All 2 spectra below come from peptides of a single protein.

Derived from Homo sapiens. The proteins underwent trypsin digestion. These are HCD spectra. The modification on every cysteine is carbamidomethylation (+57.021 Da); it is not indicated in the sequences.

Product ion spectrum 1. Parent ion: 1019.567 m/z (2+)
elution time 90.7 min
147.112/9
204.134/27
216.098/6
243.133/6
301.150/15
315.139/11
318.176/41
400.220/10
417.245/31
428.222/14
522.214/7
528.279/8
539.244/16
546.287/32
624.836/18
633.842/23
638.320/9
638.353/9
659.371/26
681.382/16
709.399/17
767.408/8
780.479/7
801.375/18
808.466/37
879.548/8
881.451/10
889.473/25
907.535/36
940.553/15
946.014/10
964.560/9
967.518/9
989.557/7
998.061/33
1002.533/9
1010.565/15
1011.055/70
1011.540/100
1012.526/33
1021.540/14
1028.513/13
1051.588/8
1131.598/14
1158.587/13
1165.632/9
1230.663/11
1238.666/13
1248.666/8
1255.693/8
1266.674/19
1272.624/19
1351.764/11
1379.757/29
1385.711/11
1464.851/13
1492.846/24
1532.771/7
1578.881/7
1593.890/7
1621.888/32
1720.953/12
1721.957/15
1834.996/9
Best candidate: [Carbamyl]-DRLPLAVVGSNTIIEVNGK
Conf.: confident, 99%
Not ruled out: none
Interpreted peaks:
147.112/9 (y1)
204.134/27 (y2)
216.098/6 (internal-NT)
243.133/6 (internal-IE)
301.150/15 (y3-17)
315.139/11 (b2)
318.176/41 (y3)
400.220/10 (y4-17)
417.245/31 (y4)
428.222/14 (b3)
522.214/7 (?)
528.279/8 (y5-18)
539.244/16 (?)
546.287/32 (y5)
624.836/18 (b12-18(2+))
633.842/23 (b12(2+))
638.320/9 (?)
638.353/9 (?)
659.371/26 (y6)
681.382/16 (b13-18(2+))
709.399/17 (b6)
767.408/8 (?)
780.479/7 (?)
801.375/18 (?)
808.466/37 (b7)
879.548/8 (?)
881.451/10 (?)
889.473/25 (?)
907.535/36 (b8)
940.553/15 (y18(2+))
946.014/10 (?)
964.560/9 (b9)
967.518/9 (?)
989.557/7 (?)
998.061/33 (?)
1002.533/9 (?)
1010.565/15 (prec-18(2+))
1011.055/70 (prec-17(2+))
1011.540/100 (?)
1012.526/33 (?)
1021.540/14 (?)
1028.513/13 (?)
1051.588/8 (b10)
1131.598/14 (y11)
1158.587/13 (?)
1165.632/9 (b11)
1230.663/11 (y12)
1238.666/13 (?)
1248.666/8 (b12-18)
1255.693/8 (?)
1266.674/19 (b12)
1272.624/19 (?)
1351.764/11 (a13)
1379.757/29 (b13)
1385.711/11 (?)
1464.851/13 (a14)
1492.846/24 (b14)
1532.771/7 (?)
1578.881/7 (?)
1593.890/7 (y16-17)
1621.888/32 (b15)
1720.953/12 (b16)
1721.957/15 (b16 M+1)
1834.996/9 (b17)

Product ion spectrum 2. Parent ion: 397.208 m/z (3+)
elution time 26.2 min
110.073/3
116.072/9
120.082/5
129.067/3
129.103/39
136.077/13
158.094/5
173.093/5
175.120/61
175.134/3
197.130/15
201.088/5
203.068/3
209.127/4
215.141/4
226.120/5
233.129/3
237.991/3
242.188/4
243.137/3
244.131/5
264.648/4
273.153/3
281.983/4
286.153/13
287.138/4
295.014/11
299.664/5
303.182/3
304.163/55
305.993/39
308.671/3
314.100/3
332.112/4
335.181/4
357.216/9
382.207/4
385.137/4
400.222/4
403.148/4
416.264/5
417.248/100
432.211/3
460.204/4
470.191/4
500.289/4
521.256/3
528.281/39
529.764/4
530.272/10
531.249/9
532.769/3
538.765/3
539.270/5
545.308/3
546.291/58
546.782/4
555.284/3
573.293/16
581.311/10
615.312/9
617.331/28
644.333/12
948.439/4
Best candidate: LKDSEAELQ[Deamidated]R
Conf.: confident, 99%
Not ruled out: none
Interpreted peaks:
110.073/3 (?)
116.072/9 (?)
120.082/5 (?)
129.067/3 (?)
129.103/39 (?)
136.077/13 (?)
158.094/5 (y1-17)
173.093/5 (internal-EA-28)
175.120/61 (y1)
175.134/3 (?)
197.130/15 (?)
201.088/5 (internal-EA)
203.068/3 (internal-DS)
209.127/4 (y3(2+))
215.141/4 (internal-EL-28)
226.120/5 (?)
233.129/3 (?)
237.991/3 (?)
242.188/4 (b2)
243.137/3 (internal-EL)
244.131/5 (internal-KD)
264.648/4 (y4-18(2+))
273.153/3 (?)
281.983/4 (?)
286.153/13 (y2-18)
287.138/4 (y2-17)
295.014/11 (?)
299.664/5 (?)
303.182/3 (?)
304.163/55 (y2)
305.993/39 (?)
308.671/3 (?)
314.100/3 (internal-DSE-18)
332.112/4 (internal-DSE)
335.181/4 (?)
357.216/9 (b3)
382.207/4 (?)
385.137/4 (?)
400.222/4 (y3-17)
403.148/4 (internal-DSEA)
416.264/5 (?)
417.248/100 (y3)
432.211/3 (?)
460.204/4 (internal-KDSE)
470.191/4 (?)
500.289/4 (?)
521.256/3 (?)
528.281/39 (y4-18)
529.764/4 (y9-18(2+))
530.272/10 (?)
531.249/9 (?)
532.769/3 (?)
538.765/3 (y9(2+))
539.270/5 (?)
545.308/3 (?)
546.291/58 (y4)
546.782/4 (?)
555.284/3 (b5-18)
573.293/16 (b5)
581.311/10 (?)
615.312/9 (?)
617.331/28 (y5)
644.333/12 (b6)
948.439/4 (y8)

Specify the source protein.
Septin-7 (SEPTIN7, Q16181).

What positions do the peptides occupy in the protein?
DRLPLAVVGSNTIIEVNGK (242-260), LKDSEAELQR (372-381).

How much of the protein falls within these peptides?
Residue count: 29 covered of 437 total (7%).